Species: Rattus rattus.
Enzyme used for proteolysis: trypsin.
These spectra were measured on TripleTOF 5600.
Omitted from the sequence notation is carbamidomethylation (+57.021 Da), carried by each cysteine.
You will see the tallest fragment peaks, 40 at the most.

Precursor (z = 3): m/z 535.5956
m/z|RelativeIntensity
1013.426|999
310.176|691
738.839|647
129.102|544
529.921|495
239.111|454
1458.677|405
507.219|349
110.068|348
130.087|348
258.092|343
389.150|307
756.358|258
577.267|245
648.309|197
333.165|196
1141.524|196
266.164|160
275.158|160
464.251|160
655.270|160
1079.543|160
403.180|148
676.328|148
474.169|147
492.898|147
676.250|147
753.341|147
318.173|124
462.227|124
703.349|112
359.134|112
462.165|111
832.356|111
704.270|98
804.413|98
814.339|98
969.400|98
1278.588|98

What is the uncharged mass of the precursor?
Taking the proton mass 1.00728 off the m/z and then multiplying by 3 gives 1603.765 Da.

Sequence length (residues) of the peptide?
Residue count: 13.

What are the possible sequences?
1. KPTHKPCTDTEYK (0.99)

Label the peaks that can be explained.
129.102 = y1-H2O, 130.087 = y1-NH3, 258.092 = internal PC, 266.164 = internal HK, 310.176 = y2, 474.169 = internal PCTD, 492.898 = y12³⁺, 507.219 = y8²⁺, 529.921 = precursor-NH3³⁺, 648.309 = b11²⁺, 738.839 = y12²⁺, 1013.426 = y8, 1141.524 = y9, 1278.588 = y10, 1458.677 = b12